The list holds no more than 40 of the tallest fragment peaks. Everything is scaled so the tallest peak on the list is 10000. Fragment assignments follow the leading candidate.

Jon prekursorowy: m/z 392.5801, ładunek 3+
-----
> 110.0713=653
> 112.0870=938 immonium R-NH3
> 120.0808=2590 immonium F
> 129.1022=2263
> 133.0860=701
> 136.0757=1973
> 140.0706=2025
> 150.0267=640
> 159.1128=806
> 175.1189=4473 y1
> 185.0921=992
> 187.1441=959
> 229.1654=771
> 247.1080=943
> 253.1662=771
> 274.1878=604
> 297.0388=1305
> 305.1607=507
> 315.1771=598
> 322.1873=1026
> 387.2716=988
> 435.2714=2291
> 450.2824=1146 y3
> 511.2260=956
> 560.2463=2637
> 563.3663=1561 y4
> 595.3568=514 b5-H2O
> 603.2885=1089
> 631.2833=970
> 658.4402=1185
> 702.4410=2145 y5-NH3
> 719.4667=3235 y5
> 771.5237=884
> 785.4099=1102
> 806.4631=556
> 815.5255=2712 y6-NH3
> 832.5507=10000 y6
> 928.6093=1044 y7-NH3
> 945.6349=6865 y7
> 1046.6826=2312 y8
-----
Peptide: ETIIRIFKR
Confidence: very likely, 95%
Modifications: none
Intensity explained: 57%
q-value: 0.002
Residues the ladder does not order: F7-K8

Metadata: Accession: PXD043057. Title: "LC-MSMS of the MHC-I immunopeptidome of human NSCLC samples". organism=Homo sapiens. Recorded for this sample: material: lung tumor tissue; clinical group: non-small cell lung carcinoma; extract: MHC class I immunoprecipitation (W6/32), eluted peptides. The peptides were measured without protease digestion. Mass spectrometer: orbitrap.